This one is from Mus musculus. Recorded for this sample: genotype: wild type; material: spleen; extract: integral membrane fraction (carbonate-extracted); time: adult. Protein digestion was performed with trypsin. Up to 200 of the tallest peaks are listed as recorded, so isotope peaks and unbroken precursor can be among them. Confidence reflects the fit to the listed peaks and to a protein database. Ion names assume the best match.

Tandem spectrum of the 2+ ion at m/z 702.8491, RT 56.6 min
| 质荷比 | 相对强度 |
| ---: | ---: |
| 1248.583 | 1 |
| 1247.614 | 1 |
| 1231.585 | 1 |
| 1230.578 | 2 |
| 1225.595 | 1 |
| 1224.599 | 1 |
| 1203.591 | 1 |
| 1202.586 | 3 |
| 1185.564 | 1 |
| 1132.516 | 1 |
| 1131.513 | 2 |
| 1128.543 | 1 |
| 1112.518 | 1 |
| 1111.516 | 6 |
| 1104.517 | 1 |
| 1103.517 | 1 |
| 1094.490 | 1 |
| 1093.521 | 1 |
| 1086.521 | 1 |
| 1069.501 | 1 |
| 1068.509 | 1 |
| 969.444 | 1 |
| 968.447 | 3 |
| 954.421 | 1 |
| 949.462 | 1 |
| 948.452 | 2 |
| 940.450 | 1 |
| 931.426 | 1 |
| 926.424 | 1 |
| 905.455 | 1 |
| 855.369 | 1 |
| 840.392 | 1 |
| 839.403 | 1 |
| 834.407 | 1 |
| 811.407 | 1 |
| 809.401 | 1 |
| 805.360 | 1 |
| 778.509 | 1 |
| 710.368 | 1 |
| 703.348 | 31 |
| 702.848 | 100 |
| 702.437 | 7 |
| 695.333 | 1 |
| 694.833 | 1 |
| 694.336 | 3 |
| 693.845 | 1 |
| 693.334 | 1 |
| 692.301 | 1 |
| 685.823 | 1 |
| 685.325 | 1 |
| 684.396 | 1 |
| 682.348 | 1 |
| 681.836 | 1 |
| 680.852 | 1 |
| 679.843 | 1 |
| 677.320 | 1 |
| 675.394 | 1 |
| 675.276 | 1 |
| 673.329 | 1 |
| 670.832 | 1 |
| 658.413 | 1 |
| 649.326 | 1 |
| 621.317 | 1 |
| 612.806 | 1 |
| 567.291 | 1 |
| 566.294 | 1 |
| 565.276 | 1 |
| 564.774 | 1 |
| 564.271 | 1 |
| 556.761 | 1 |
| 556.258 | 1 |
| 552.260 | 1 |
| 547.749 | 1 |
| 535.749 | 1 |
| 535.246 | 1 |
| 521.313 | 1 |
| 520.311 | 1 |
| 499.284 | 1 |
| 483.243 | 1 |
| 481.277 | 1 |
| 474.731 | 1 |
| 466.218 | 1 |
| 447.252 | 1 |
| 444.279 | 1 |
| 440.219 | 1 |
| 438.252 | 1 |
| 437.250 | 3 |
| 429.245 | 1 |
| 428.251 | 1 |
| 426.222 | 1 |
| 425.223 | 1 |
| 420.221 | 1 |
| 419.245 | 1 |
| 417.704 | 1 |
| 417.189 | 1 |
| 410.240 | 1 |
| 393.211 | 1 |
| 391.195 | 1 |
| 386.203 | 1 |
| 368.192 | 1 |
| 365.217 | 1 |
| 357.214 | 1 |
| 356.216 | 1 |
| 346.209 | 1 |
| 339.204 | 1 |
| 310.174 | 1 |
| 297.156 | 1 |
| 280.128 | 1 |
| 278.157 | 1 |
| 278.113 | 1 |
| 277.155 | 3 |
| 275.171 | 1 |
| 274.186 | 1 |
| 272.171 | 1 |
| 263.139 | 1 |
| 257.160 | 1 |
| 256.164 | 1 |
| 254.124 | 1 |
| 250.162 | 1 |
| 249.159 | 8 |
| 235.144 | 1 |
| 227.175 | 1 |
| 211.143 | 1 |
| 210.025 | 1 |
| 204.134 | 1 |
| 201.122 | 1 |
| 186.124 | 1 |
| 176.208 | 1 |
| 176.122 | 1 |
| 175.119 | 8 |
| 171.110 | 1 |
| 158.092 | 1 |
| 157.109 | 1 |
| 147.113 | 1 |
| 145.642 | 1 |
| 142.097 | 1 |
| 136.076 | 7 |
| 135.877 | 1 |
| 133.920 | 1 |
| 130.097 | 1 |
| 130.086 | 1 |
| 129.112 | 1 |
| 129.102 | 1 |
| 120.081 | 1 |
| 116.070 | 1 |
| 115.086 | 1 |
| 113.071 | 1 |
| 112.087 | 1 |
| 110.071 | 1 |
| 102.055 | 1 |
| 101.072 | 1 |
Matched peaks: y1 +R at 175.119, y2 +V at 274.186, y3 +Y at 437.250, y4 +E at 566.294, y6++ +RE at 426.222, y7++ +N at 483.243, y8 +Y at 1128.543, y8++ at 564.774, y9++ +I at 621.317, b2 +YI at 277.155, b3 +Y at 440.219, b5 +NR at 710.368, b6 +E at 839.403, b7 +E at 968.447, b8 +Y at 1131.513, b9 +V at 1230.578, y1-H2O at 157.109, y1-NH3 at 158.092, y2-NH3 at 257.160, y3-NH3 at 420.221, y5-H2O at 677.320, y6-NH3 at 834.407, y6-NH3++ at 417.704, y7-NH3 at 948.452, y7-NH3++ at 474.731, y8-NH3 at 1111.516, y8-NH3++ at 556.258, y9-NH3 at 1224.599, y9-NH3++ at 612.806, b5-NH3 at 693.334, a2 at 249.159, a6 at 811.407, a7 at 940.450, a8 at 1103.517, a9 at 1202.586, p-H2O++ at 693.845, p-NH3++ at 694.336, p++ at 702.848, int YV-CO at 235.144, int YV at 263.139, int YN at 278.113, int IYN at 391.195, immonium E at 102.055, immonium R-NH3 at 112.087, immonium R at 129.112, immonium Y at 136.076, y1 13C at 176.122, a2 13C at 250.162, b2 13C at 278.157, y3 13C at 438.252, y8-NH3++ 13C at 556.761, y8++ 13C at 565.276, p-NH3++ 13C at 694.833, p-NH3++ 13C2 at 695.333, p++ 13C at 703.348, y7-NH3 13C at 949.462, b7 13C at 969.444, a8 13C at 1104.517, y8-NH3 13C at 1112.518, b8 13C at 1132.516, a9 13C at 1203.591, y9-NH3 13C at 1225.595, b9 13C at 1231.585
Sequences that fit:
- YIYNREEYVR (99%)
Modified residues: none
Elemental formula: C64H93N17O19
Monoisotopic mass: 1403.6834 Da
Measured neutral mass: 1403.684 Da